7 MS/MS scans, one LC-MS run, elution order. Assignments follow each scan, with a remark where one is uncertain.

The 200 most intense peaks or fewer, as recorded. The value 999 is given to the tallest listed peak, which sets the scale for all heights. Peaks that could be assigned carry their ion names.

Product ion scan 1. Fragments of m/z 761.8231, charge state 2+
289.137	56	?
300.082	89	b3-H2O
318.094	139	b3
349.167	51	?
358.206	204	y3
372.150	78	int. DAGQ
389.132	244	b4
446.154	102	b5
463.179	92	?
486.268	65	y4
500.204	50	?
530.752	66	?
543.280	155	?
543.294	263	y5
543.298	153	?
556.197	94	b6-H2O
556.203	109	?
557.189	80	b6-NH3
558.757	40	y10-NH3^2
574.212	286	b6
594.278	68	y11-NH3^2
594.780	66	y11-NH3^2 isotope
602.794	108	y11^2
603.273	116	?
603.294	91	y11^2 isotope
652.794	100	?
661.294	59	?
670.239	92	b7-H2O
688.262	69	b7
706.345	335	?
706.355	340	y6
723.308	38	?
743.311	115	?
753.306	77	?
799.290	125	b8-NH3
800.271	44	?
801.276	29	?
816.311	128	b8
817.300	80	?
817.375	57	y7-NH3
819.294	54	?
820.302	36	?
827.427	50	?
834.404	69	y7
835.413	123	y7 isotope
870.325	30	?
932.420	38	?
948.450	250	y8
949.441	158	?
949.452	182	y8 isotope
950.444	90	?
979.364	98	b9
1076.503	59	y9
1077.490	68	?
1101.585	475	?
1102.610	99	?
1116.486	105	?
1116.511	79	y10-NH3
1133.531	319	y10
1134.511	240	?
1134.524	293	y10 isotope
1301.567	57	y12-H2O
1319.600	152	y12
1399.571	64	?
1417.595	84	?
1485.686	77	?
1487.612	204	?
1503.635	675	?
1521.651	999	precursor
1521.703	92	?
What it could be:
#1 DSDAGQNQYGQNPK at M+1 (confidence 0.40)
#2 DSDAGQN[Deamidated]QYGQNPK (confidence 0.35)
#3 DSDAGQNQ[Deamidated]YGQNPK (confidence 0.10)
Neutral mass: 1521.632 Da (M+1 peak)

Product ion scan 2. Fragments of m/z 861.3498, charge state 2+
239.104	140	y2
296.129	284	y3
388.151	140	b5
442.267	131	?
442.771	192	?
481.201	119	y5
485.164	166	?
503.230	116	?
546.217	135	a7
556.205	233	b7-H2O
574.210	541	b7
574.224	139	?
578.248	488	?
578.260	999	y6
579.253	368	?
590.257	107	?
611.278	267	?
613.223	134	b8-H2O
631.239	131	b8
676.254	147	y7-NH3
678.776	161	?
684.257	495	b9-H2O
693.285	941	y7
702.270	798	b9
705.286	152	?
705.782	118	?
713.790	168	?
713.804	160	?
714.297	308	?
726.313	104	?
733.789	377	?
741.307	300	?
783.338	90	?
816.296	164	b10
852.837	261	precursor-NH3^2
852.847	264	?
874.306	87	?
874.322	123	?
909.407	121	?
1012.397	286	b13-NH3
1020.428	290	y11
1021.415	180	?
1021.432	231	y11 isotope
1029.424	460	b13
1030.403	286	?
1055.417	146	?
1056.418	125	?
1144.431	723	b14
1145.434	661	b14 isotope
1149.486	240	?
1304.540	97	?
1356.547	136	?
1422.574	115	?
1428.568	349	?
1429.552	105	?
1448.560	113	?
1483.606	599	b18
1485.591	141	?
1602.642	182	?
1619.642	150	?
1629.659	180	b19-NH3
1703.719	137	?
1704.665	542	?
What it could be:
#1 GGDASGEGANGGVDPNAGYG (confidence 0.99)
Neutral mass: 1720.685 Da
Residues whose order the peaks leave open: G1-S5, G6-E7, G11-V13, N16-A17, Y19-G20

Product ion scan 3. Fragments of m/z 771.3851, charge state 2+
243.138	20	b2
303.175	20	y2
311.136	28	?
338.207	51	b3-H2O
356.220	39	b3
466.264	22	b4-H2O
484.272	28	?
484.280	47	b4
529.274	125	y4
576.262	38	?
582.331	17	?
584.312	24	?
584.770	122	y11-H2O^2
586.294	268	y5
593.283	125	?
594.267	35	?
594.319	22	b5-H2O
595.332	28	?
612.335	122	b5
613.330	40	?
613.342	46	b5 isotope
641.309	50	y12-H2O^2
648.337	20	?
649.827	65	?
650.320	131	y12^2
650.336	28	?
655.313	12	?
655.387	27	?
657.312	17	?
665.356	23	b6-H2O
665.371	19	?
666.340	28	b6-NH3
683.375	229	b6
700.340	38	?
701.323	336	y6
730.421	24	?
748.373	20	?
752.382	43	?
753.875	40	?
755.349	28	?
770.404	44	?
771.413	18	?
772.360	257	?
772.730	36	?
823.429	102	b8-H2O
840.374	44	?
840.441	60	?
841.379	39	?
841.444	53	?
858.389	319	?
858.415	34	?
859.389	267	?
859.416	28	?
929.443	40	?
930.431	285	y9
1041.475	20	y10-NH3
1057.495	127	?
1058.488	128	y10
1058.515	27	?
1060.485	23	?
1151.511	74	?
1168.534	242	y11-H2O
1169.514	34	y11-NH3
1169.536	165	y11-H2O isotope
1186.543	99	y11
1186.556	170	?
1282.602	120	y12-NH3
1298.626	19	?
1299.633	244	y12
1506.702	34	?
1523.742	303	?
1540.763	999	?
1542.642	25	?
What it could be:
#1 ELIQQASAN[Deamidated]GPEQR (confidence 0.99)
Neutral mass: 1540.756 Da
Residues whose order the peaks leave open: E1-L2, S7-A8, P11-E12, Q13-R14

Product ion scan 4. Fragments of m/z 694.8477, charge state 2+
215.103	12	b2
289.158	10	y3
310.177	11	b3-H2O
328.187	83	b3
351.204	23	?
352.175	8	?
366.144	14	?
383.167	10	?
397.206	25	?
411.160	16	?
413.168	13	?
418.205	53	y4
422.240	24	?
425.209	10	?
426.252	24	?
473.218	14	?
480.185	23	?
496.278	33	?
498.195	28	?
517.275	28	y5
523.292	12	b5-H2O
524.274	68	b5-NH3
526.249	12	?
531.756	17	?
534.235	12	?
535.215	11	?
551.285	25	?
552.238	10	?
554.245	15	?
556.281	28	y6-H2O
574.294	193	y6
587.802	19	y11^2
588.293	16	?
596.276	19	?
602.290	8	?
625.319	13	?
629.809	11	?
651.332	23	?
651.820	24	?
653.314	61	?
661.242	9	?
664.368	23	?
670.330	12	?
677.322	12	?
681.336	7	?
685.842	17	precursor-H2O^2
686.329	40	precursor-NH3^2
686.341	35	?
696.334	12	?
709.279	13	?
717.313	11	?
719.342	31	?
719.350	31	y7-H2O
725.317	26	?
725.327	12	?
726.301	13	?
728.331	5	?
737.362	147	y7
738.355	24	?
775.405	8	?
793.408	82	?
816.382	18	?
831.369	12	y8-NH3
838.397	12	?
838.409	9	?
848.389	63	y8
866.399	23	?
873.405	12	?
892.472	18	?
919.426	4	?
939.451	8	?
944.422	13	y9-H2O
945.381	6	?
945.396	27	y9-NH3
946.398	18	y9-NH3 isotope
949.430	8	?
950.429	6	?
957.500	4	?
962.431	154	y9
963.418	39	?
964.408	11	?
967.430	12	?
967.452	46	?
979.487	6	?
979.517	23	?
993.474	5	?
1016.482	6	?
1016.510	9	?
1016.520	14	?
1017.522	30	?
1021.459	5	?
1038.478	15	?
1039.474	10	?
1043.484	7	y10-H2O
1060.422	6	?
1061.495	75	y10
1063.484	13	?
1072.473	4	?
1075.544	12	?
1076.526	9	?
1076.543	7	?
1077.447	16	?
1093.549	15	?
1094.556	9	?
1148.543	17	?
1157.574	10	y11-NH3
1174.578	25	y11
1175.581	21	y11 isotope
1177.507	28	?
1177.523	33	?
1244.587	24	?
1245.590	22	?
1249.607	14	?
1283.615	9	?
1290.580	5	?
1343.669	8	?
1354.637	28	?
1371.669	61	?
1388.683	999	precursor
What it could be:
#1 DVLVNE[Dehydrated]YGVEGGR (confidence 0.85)
Neutral mass: 1387.681 Da
Residues whose order the peaks leave open: D1-V2, G11-R13

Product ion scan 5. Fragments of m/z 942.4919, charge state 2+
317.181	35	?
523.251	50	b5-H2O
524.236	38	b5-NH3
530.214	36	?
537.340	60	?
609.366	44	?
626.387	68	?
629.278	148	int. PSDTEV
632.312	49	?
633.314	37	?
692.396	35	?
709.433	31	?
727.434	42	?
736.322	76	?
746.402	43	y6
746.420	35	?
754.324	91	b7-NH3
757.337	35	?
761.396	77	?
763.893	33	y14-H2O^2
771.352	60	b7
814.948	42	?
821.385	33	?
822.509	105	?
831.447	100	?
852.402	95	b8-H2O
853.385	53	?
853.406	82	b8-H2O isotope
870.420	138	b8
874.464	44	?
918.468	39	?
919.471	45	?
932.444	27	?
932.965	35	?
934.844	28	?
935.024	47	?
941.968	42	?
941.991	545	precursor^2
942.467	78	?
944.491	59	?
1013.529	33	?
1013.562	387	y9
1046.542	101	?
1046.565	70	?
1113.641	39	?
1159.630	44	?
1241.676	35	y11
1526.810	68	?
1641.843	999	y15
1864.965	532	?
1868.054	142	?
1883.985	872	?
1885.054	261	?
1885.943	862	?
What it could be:
#1 QLPSDTEVPGLLEDITR at M+1 (confidence 0.90)
Neutral mass: 1882.969 Da (M+1 peak)
Residues whose order the peaks leave open: Q1-L2, P3-T6, P9-L11, L12-R17

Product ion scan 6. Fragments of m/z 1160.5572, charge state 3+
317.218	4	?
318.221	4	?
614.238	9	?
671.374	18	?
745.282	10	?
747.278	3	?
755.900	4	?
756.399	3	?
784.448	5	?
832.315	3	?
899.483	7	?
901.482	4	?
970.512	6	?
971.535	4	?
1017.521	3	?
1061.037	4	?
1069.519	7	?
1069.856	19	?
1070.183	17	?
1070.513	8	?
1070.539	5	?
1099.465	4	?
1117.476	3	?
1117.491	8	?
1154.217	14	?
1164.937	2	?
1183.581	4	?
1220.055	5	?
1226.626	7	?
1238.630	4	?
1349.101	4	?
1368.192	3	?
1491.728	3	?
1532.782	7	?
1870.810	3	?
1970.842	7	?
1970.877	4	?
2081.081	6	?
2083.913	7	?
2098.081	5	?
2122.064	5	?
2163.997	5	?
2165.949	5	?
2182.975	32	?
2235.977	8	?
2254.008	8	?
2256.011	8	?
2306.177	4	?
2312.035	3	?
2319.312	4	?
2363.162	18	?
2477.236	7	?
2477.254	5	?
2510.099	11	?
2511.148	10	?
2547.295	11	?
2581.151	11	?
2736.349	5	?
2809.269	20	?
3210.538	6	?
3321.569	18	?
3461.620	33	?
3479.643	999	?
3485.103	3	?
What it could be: none found
Neutral mass: 3478.650 Da

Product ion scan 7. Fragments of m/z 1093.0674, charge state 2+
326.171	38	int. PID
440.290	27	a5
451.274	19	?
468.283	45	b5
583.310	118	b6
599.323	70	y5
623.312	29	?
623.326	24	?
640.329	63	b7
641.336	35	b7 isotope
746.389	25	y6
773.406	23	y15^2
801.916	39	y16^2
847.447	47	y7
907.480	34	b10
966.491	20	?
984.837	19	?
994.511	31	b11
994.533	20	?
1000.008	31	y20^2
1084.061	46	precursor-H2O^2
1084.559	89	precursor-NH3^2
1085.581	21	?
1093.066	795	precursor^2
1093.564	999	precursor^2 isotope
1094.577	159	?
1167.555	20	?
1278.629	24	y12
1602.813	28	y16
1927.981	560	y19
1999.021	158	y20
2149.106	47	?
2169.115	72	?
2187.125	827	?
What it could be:
#1 VSAPIDGPLGSGSTVTFSFFAK (confidence 0.90)
Neutral mass: 2184.120 Da
Residues whose order the peaks leave open: V1-S2, P4-I5, P8-G10, G12-V15, S18-K22

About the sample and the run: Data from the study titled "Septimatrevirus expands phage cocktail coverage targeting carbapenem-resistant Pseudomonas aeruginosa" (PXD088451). Proteins extracted in SDT buffer at 95°C, FASP digestion with trypsin, peptides extracted with formic acid/acetonitrile into PEG-preloaded vials; nanoLC (RSLC, 2-column, 108 min) DDA on timsTOF HT. The sample was digested using trypsin. The measurements were made on timsTOF HT.